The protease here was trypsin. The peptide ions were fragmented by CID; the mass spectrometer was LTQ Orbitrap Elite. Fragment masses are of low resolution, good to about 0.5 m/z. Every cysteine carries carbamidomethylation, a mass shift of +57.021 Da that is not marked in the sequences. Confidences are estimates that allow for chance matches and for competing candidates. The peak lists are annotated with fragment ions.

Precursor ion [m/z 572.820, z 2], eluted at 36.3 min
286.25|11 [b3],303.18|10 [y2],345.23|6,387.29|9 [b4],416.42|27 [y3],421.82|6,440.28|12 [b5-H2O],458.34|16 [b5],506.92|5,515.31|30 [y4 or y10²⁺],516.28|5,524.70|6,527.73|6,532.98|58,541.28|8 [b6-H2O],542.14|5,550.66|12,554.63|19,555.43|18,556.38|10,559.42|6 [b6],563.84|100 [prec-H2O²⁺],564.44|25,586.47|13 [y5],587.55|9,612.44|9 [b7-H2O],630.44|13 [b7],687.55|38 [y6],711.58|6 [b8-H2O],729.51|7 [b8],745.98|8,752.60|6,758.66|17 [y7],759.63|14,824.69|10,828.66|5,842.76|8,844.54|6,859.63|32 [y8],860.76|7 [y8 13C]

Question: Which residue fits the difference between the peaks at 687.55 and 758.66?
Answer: Delta = 71.11; match: alanine (A) (residue mass 71.04).

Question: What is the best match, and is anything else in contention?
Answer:
1) DGLTATAVLQR | firm

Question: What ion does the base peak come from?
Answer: Assignment for m/z 563.84: prec-H2O²⁺, i.e. the whole peptide after loss of water.

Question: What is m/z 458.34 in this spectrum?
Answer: For m/z 458.34, the assignment is b5: the first 5 residues (DGLTA), charge 1+.

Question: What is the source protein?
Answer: Plexin-B2 (PLXNB2, A0A8C0SRY6), residues 490 to 500.